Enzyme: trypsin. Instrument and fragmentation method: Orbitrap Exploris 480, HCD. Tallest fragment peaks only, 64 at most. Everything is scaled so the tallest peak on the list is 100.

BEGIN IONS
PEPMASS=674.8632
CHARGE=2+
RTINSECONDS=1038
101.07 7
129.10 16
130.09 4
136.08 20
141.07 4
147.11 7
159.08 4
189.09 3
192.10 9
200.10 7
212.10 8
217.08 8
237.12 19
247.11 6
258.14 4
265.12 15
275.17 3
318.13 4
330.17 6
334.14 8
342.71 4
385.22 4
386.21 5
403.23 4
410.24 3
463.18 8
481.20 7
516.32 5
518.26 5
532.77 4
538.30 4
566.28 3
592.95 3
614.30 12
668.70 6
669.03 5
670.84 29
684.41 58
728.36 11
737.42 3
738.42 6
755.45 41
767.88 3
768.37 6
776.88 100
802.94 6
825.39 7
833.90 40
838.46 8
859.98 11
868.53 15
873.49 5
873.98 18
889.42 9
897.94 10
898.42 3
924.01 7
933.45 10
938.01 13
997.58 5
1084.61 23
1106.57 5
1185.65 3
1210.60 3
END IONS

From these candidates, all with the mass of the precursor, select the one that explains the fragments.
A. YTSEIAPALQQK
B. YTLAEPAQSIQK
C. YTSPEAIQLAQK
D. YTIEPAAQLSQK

Choice A (YTSEIAPALQQK).

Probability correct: 0.99
What each peak is: 147.11 y1 | 275.17 y2 | 403.23 y3 | 516.32 y4 | 684.41 y6 | 342.71 y6(2+) | 755.45 y7 | 868.53 y8 | 997.58 y9 | 1084.61 y10 | 1185.65 y11 | 265.12 b2 | 481.20 b4 | 129.10 y1-H2O | 130.09 y1-NH3 | 258.14 y2-NH3 | 385.22 y3-H2O | 386.21 y3-NH3 | 738.42 y7-NH3 | 247.11 b2-H2O | 334.14 b3-H2O | 463.18 b4-H2O | 237.12 a2 | 318.13 TSE internal | 330.17 SEI internal | 410.24 PALQ internal | 538.30 PALQQ internal | 101.07 Q immonium | 136.08 Y immonium